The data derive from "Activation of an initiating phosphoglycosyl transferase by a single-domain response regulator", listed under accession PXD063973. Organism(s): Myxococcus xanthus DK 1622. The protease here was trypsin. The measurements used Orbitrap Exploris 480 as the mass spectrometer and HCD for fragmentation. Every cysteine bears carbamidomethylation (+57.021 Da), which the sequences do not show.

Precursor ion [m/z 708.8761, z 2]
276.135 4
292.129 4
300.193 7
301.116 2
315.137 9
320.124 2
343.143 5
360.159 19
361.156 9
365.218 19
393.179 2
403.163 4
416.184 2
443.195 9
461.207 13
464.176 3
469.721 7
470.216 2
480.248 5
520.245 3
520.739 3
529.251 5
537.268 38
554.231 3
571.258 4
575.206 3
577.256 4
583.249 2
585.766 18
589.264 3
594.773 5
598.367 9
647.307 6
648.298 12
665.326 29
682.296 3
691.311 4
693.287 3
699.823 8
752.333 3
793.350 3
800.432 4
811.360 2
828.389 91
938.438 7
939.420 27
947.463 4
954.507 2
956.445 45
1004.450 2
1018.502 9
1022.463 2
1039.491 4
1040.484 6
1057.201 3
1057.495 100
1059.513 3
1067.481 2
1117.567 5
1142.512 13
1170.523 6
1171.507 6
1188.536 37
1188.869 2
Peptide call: SLVVAM[+15.9949]SDPLNVR, probability 90%
PTMs: oxidation on M6
Molecular formula: C60H105N17O20S
Calculated monoisotopic mass: 1415.7443 Da
Mass error: -4.7 ppm
Backbone bonds with an ion: 5 of 12
From protein: General secretion pathway protein E, N-terminal domain protein (MXAN_4667, Q1D3E0)
Species: Myxococcus xanthus
Stretches of unproven order: S1-V3, S7-D8, P9-R13
Peak annotations: {"300.193": "b3", "598.367": "y5", "800.432": "y7", "947.463": "y8", "954.507": "y9-CH4SO", "1018.502": "y9", "1117.567": "y10"}
Further peaks fit a co-eluting peptide: DLMTQYQGDFAK, 2+, precursor 708.83. Ions: b3 360.159, y3 365.218, b4 461.207, y4 480.248, y5 537.268, b5 589.264, y6 665.326, b6 752.333, y7 828.389, y8 956.445, y9 1057.495, y10 1188.536